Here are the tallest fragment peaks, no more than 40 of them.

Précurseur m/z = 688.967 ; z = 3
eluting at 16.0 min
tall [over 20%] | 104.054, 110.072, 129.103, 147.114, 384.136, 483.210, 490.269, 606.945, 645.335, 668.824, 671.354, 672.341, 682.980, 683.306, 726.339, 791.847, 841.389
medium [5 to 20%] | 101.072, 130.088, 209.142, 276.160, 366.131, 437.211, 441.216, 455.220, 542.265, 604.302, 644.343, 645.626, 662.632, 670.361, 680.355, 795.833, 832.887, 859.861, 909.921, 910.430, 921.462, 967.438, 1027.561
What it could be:
1. MDHVMDEMSRTEQQAEK	99%
Mods: none | Molecular formula: C81H133N25O32S3 | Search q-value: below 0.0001 | Protein match: Methyl-accepting chemotaxis (MCP) signaling domain protein (DEACI_0269, A0A8S0VVJ5) | Precursor neutral mass: 2063.879 Da | Residues the ladder does not order: M8-Q13
Assignments: 101.07 [imm. Q]; 104.05 [imm. M]; 110.07 [imm. H]; 129.10 [y1-H2O]; 130.09 [y1-NH3]; 147.11 [y1]; 276.16 [y2]; 366.13 [b3-H2O]; 384.14 [b3]; 483.21 [b4]; 604.30 [y10 2+]; 668.82 [y11 2+]; 682.98 [precursor-H2O 3+]; 683.31 [precursor-NH3 3+]; 726.34 [y12 2+]; 791.85 [y13 2+]; 795.83 [b13 2+]; 832.89 [y14-NH3 2+]; 841.39 [y14 2+]; 859.86 [b14 2+]; 909.92 [y15 2+]; 910.43 [y15 2+ M+1]; 967.44 [y16 2+]

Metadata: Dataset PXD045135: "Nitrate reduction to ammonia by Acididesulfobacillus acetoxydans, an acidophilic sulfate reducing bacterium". This sample is of Acididesulfobacillus acetoxydans origin. The sample: strain: DSM 29876; material: cells; medium: anoxic basal medium with glycerol and yeast extract; time: mid-exponential phase; treatment: nitrate as electron acceptor (20 mM nitrate). Protein digestion was performed with trypsin. Peptides were fragmented with HCD and the spectra were recorded on Orbitrap Exploris 480.